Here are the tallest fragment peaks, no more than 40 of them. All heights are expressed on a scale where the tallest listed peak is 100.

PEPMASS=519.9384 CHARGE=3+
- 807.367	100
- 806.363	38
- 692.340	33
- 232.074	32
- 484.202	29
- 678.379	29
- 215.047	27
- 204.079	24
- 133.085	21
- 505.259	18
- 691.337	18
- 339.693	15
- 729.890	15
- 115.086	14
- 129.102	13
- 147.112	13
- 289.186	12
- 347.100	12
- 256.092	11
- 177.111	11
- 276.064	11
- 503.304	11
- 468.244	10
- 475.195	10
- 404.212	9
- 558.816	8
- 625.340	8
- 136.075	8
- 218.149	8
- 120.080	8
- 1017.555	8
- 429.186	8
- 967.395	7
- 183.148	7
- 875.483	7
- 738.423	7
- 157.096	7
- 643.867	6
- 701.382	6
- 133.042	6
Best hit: QHYPGPSLPIYASK [fairly confident]
Modifications: none
Elemental formula: C73H108N18O20
Precursor mass error: -3.4 ppm
Peak assignments:
- 807.367	100 = unknown
- 806.363	38 = unknown
- 692.340	33 = unknown
- 232.074	32 = unknown
- 484.202	29 = unknown
- 678.379	29 = y6
- 215.047	27 = unknown
- 204.079	24 = unknown
- 133.085	21 = unknown
- 505.259	18 = unknown
- 691.337	18 = unknown
- 339.693	15 = y6^2
- 729.890	15 = unknown
- 115.086	14 = unknown
- 129.102	13 = y1-H2O
- 147.112	13 = y1
- 289.186	12 = unknown
- 347.100	12 = unknown
- 256.092	11 = unknown
- 177.111	11 = unknown
- 276.064	11 = unknown
- 503.304	11 = unknown
- 468.244	10 = y4
- 475.195	10 = unknown
- 404.212	9 = unknown
- 558.816	8 = unknown
- 625.340	8 = unknown
- 136.075	8 = imm. Y
- 218.149	8 = unknown
- 120.080	8 = unknown
- 1017.555	8 = unknown
- 429.186	8 = b3
- 967.395	7 = unknown
- 183.148	7 = unknown
- 875.483	7 = unknown
- 738.423	7 = unknown
- 157.096	7 = unknown
- 643.867	6 = unknown
- 701.382	6 = unknown
- 133.042	6 = unknown

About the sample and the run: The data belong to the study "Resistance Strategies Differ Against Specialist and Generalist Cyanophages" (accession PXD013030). The sample: organism: Synechococcus; treatment: cyanophage infection. The digestion used trypsin. Fragmentation was carried out by HCD, with Q Exactive as the instrument.